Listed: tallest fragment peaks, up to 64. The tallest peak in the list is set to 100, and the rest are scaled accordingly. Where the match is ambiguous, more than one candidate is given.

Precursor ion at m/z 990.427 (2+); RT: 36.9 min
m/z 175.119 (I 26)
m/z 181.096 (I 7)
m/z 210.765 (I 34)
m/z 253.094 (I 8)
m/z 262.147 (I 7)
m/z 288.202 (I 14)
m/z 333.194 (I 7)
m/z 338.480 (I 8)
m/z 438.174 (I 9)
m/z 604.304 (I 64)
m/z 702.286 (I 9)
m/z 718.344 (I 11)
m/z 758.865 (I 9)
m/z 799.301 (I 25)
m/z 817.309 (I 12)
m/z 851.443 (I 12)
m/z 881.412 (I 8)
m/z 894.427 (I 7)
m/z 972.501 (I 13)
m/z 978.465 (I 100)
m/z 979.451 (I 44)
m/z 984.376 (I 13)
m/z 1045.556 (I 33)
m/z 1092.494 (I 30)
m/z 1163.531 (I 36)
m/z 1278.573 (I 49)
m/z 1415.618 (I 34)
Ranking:
1. ENGTYHDANPYNPSSASR | 99%
Molecular formula: C82H118N26O32 | Theoretical neutral mass: 1978.8405 Da | Intensity explained: 71% | Bonds covered: 11 of 17 | Precursor neutral mass: 1978.839 Da
Labelled peaks: 175.119: y1 +R; 262.147: y2 +S; 333.194: y3 +A; 604.304: y6 +PSS; 718.344: y7 +N; 881.412: y8 +Y; 978.465: y9 +P; 1092.494: y10 +N; 1163.531: y11 +A; 1278.573: y12 +D; 1415.618: y13 +H; 702.286: b6; 817.309: b7 +D; 799.301: b7-H2O; 984.376: b9-H2O; 253.094: internal HD; 438.174: internal HDAN

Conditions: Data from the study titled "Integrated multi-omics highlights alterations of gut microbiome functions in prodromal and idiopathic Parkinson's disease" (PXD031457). Sample details: organism: human gut metagenome; material: feces. The protein sample was treated with trypsin for digestion. Instrument = Q Exactive HF.